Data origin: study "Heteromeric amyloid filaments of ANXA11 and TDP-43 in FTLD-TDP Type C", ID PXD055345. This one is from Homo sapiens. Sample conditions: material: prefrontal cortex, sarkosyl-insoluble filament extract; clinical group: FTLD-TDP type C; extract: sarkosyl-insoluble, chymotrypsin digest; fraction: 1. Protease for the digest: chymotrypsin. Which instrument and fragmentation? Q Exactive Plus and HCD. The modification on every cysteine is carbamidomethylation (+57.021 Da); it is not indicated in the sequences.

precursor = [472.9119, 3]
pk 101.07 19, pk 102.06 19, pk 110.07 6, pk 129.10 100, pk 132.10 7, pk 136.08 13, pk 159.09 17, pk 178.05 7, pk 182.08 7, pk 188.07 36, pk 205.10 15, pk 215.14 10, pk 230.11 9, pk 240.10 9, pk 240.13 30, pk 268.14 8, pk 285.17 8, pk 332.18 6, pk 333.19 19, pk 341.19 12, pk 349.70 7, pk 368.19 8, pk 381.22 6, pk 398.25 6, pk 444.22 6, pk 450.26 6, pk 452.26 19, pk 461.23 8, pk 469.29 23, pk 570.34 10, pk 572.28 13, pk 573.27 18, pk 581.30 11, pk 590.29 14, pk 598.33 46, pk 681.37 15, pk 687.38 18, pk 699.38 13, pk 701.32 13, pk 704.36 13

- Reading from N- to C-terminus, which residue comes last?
  That is tryptophan (W).

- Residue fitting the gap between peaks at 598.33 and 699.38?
  The residue mass of threonine (T) is 101.05, which matches the gap of 101.05.

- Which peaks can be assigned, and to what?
  - y1 +W, 205.10
- y2 +K, 333.19
- y4 +QE, 590.29
- b2 +QR, 285.17
- b3 +L, 398.25
- b4 +A, 469.29
- b5 +E, 598.33
- b6 +T, 699.38
- y3-H2O, 444.22
- y4-H2O, 572.28
- y4-NH3, 573.27
- y5-NH3, 701.32
- b2-NH3, 268.14
- b3-NH3, 381.22
- b4-NH3, 452.26
- b5-NH3, 581.30
- b6-H2O, 681.37
- b6-H2O++, 341.19
- a1, 101.07
- a5, 570.34
- int TQ, 230.11
- imm. E, 102.06
- imm. W, 159.09

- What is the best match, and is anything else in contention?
  1. QRLAETQQEKW (prob. 99%)

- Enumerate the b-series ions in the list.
  b2, b3, b4, b5 and b6.

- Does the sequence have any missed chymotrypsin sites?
  1, on the C-terminal side of L3.

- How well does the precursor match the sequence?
  Theoretical m/z 472.9125; mass error -1.3 ppm.

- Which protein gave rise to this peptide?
  GRIP1-associated protein 1 (GRIPAP1, Q4V328), residues 713 to 723.